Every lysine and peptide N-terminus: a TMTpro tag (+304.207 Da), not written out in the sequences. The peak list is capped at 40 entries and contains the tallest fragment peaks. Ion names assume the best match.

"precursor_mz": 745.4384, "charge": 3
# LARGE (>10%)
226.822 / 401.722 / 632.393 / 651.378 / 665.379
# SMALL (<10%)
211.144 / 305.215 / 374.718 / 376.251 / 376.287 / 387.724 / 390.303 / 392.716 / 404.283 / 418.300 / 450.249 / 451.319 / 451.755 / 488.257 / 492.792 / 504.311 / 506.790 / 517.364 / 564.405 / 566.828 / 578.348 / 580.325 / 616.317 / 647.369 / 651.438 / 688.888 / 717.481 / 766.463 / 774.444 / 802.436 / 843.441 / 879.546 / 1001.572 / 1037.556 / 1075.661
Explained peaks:
y1: 451.319
y2: 564.405
y3: 651.438
y4: 766.463
y5: 879.546
y7: 1075.661
b1: 376.251
b3: 578.348
b4: 665.379
b5: 802.436
b5²⁺: 401.722
b6²⁺: 450.249
b7²⁺: 506.790
b8²⁺: 580.325
b4-H2O: 647.369
b5-H2O²⁺: 392.716
a5: 774.444
cleaved tag: 305.215
Rank 1: ATTSHPLFPVLN(+0.98)SLK
Certainty: very strong, 99%
Elemental formula: C91[13C]14H170N20[15N]4O28 | Matched intensity: 33% | Cleavages seen: 12 of 14 | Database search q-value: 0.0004 | Source protein: Uncharacterized protein (Bd2212, Q6ML11)

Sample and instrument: Peptides were generated by digestion with trypsin. The data come from Orbitrap Fusion Lumos.